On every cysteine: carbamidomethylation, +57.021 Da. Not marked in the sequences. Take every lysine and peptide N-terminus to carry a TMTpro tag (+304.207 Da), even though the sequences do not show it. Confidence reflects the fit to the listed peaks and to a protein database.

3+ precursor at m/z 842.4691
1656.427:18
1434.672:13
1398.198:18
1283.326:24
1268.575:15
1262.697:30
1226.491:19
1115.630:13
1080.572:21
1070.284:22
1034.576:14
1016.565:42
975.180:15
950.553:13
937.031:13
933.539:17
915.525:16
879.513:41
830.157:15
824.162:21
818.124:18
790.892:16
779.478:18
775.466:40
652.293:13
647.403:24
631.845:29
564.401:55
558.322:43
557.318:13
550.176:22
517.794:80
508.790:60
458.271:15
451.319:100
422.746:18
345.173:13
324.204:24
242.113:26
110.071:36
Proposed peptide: QTLQSATVEAIEADEAIK - secure
Molecular formula: C97[13C]14H187N23[15N]4O38
Mass error: -1.1 ppm
Explained intensity: 38%
Cleavages seen: 9 of 17
From protein: Protein phosphatase 3 catalytic subunit alpha (PPP3CA, Q08209)
Measured neutral mass: 2524.385 Da
Order not fixed by the main ion series: Q1-L3, S5-A6, V8-E9, A10-E12, D14-A16
Annotation:
1656.427:18 <unassigned>
1434.672:13 <unassigned>
1398.198:18 <unassigned>
1283.326:24 <unassigned>
1268.575:15 <unassigned>
1262.697:30 <b9>
1226.491:19 <unassigned>
1115.630:13 <b8-H2O>
1080.572:21 <unassigned>
1070.284:22 <unassigned>
1034.576:14 <b7>
1016.565:42 <b7-H2O>
975.180:15 <unassigned>
950.553:13 <y6>
937.031:13 <unassigned>
933.539:17 <b6>
915.525:16 <b6-H2O>
879.513:41 <y5>
830.157:15 <unassigned>
824.162:21 <unassigned>
818.124:18 <unassigned>
790.892:16 <unassigned>
779.478:18 <unassigned>
775.466:40 <b4>
652.293:13 <unassigned>
647.403:24 <b3>
631.845:29 <unassigned>
564.401:55 <y2>
558.322:43 <unassigned>
557.318:13 <unassigned>
550.176:22 <unassigned>
517.794:80 <unassigned>
508.790:60 <unassigned>
458.271:15 <unassigned>
451.319:100 <y1>
422.746:18 <unassigned>
345.173:13 <unassigned>
324.204:24 <unassigned>
242.113:26 <unassigned>
110.071:36 <unassigned>

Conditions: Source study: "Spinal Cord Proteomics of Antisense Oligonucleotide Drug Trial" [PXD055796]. The sample originates from Homo sapiens. Sample conditions: run type: fraction series; material: spinal cord tissue; extract: high-pH reversed-phase peptide fraction; fraction: 58. Proteolytic enzyme: trypsin. Fragmentation by HCD; spectra measured on Orbitrap Astral.